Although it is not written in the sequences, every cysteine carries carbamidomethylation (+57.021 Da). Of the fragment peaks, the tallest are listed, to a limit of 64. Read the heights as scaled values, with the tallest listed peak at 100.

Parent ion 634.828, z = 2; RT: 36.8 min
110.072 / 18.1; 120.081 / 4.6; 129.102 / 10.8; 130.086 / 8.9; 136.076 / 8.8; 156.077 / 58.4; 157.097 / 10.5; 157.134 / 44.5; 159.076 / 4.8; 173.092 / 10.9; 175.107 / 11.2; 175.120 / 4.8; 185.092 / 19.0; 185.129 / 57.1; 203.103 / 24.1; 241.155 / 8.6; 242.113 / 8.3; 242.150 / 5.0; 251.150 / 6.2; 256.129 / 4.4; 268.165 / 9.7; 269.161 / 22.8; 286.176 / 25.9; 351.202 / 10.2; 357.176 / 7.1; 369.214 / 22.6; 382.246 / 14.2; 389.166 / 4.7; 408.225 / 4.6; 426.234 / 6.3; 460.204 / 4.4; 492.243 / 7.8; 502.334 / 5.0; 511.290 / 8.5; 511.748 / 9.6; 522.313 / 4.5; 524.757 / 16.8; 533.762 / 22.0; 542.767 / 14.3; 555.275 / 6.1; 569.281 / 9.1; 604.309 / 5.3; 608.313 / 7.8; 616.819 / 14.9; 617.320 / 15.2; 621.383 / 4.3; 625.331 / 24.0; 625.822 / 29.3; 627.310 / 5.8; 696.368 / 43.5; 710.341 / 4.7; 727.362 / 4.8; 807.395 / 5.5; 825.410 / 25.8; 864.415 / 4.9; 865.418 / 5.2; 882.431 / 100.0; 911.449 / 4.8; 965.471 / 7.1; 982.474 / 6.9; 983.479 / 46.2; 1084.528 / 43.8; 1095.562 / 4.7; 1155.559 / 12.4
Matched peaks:
156.077: y1 +H
269.161: y2 +L
382.246: y3 +L
511.290: y4 +E
625.331: y5 +N
696.368: y6 +A
825.410: y7 +E
882.431: y8 +G
983.479: y9 +T
492.243: y9(2+)
1084.528: y10 +T
542.767: y10(2+)
1155.559: y11 +A
185.129: b2 +IA
286.176: b3 +T
251.150: y2-H2O
807.395: y7-H2O
864.415: y8-H2O
965.471: y9-H2O
533.762: y10-H2O(2+)
569.281: y11-H2O(2+)
268.165: b3-H2O
369.214: b4-H2O
426.234: b5-H2O
555.275: b6-H2O
1095.562: b11-H2O
157.134: a2
625.822: p-H2O(2+)
159.076: internal-TG
173.092: internal-AT
175.107: internal-TT-CO
185.092: internal-TT-H2O
203.103: internal-TT
357.176: internal-NEL
389.166: internal-TTGE
110.072: immonium H
865.418: y8-H2O isotope
Proposed peptide: IATTGEANELLH
Match confidence: very strong, 99%
Modified residues: none
Formula: C54H89N15O20
Calculated monoisotopic mass: 1267.6408 Da
Matched intensity: 79%
Bonds covered: 11 of 11
From protein: Disintegrin and metalloproteinase domain-containing protein 2 (ADAM2, Q99965)
Species: Homo sapiens

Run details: The analysed material came from Homo sapiens. Precursors were fragmented using HCD.